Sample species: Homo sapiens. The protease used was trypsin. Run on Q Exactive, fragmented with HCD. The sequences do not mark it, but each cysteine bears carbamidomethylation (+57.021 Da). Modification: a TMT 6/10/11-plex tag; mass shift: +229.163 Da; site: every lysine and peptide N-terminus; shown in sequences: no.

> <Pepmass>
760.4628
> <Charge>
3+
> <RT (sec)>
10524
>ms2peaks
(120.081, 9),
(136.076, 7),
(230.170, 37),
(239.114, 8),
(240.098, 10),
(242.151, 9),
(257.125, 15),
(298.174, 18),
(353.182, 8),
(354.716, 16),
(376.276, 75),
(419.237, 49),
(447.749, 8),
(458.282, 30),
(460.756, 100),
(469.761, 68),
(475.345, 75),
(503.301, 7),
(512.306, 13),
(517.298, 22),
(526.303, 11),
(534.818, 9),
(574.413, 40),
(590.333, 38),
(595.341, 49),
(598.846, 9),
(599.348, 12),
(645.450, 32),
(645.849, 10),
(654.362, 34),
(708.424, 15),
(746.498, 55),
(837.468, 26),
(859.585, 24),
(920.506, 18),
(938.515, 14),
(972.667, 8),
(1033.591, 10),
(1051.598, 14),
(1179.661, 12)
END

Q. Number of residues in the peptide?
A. It has 16 residues.

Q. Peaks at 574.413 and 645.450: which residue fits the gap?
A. The match is alanine (A): gap 71.037, residue mass 71.037.

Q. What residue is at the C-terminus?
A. It is lysine (K).

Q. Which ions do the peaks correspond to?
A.
- tag ion, 230.170
- internal IQ, 242.151
- internal QQ, 257.125
- b3++, 298.174
- b4++, 354.716
- y1, 376.276
- b5++, 419.237
- b2, 458.282
- b6-H2O++, 460.756
- b6++, 469.761
- y2, 475.345
- b7-H2O++, 517.298
- b7++, 526.303
- y3, 574.413
- b8++, 590.333
- b3, 595.341
- y4, 645.450
- b9-NH3++, 645.849
- b9++, 654.362
- b4, 708.424
- y5, 746.498
- b5, 837.468
- y6, 859.585
- b6-H2O, 920.506
- b6, 938.515
- y7, 972.667
- b7-H2O, 1033.591
- b7, 1051.598
- b8, 1179.661

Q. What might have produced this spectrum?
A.
- IDHLETIQQLLTAVVK | 0.99

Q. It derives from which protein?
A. YEATS domain-containing protein 2 (YEATS2, Q9ULM3), residues 1144 to 1159.